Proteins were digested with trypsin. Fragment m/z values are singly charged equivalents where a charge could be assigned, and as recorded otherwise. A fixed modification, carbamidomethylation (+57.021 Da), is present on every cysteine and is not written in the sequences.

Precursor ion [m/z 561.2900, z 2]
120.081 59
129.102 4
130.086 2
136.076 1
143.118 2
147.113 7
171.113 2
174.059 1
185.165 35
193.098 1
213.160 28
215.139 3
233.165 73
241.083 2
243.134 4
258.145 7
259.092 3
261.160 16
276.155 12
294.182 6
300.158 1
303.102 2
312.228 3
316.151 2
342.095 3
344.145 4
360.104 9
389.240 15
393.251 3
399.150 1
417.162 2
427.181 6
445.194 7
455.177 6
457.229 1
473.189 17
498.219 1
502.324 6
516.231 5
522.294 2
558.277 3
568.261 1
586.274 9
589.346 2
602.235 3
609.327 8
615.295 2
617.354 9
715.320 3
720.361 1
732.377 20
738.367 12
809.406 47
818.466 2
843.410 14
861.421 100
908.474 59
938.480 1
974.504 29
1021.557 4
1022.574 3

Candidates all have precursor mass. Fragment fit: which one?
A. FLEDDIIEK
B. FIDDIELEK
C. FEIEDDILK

Option A: FLEDDIIEK.

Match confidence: 0.99
Ions assigned: 147.113 [y1], 276.155 [y2], 389.240 [y3], 502.324 [y4], 617.354 [y5], 732.377 [y6], 861.421 [y7], 974.504 [y8], 261.160 [b2], 129.102 [y1-H2O], 130.086 [y1-NH3], 258.145 [y2-H2O], 843.410 [y7-H2O], 233.165 [a2], 215.139 [internal LE-CO], 243.134 [internal LE], 342.095 [internal EDD-H2O], 344.145 [internal DDI], 360.104 [internal EDD], 457.229 [internal DDII], 473.189 [internal LEDD], 120.081 [immonium F]